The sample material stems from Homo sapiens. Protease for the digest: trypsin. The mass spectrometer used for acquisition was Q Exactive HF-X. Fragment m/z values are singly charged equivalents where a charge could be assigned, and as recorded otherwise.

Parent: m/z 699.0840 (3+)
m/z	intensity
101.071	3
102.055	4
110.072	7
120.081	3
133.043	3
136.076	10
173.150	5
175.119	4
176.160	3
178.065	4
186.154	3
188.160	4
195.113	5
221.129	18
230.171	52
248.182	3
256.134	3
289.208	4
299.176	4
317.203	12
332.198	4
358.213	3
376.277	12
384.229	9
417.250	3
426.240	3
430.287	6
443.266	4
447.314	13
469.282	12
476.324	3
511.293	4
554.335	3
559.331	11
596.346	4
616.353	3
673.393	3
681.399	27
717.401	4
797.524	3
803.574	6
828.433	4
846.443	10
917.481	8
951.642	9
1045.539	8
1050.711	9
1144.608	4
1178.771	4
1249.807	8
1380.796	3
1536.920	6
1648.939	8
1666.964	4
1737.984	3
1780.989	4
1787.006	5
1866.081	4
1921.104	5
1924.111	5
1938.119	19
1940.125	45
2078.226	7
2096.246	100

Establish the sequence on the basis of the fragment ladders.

The precursor appears at m/z 699.0840 with charge 3+; its neutral mass is 2094.230 Da.

y series read C-terminus first; origin at water plus a proton (19.018):
y1 376.277: +357.259 = K(+229.16)
y2 447.314: +71.037 = A
y4 951.642: +504.328 = a gap that fits F + K(+229.16) (order open)
y5 1050.711: +99.069 = V
y6 1178.771: +128.060 = Q
y7 1249.807: +71.036 = A
y? 1536.920: +287.113 = a gap that fits T + W (order open)
Difference between MH+ and the last y ion: 558.32 = an open gap

The b ladder begins at 1.007 (a proton) and is read from the N-terminus:
b1 317.203: +316.196 = S with the terminal +229.16
b2 430.287: +113.084 = L/I
b3 559.331: +129.044 = E
b4 616.353: +57.022 = G
b5 717.401: +101.048 = T
b6 846.443: +129.042 = E
b7 917.481: +71.038 = A
b8 1045.539: +128.058 = Q
b9 1144.608: +99.069 = V
b11 1648.939: +504.331 = a gap that fits F + K(+229.16) (order open)
Difference between MH+ less water and the last b ion: 428.29 = a gap that fits A + K(+229.16) (order open)

These steps get as far as (+229.16)-SLEGTEAQV(504.331 Da)AK(+229.16), leaving the gaps open. L is written for L/I.

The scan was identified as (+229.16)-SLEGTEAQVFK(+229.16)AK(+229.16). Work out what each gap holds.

504.331 Da is FK(+229.16), whose residues add up to 504.326.
The peptide's calculated mass is 2094.229 Da.

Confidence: almost certain, 99%
Labelled peaks: y_1 at 376.277, y_2 at 447.314, y_4 at 951.642, y_4++ at 476.324, y_5 at 1050.711, y_6 at 1178.771, y_7 at 1249.807, y_10 at 1536.920, b_1 at 317.203, b_2 at 430.287, b_3 at 559.331, b_4 at 616.353, b_5 at 717.401, b_6 at 846.443, b_7 at 917.481, b_8 at 1045.539, b_9 at 1144.608, b_11 at 1648.939, b_6-H2O at 828.433, a_1 at 289.208, immonium Q at 101.071, immonium E at 102.055, immonium F at 120.081, whole tag at 230.171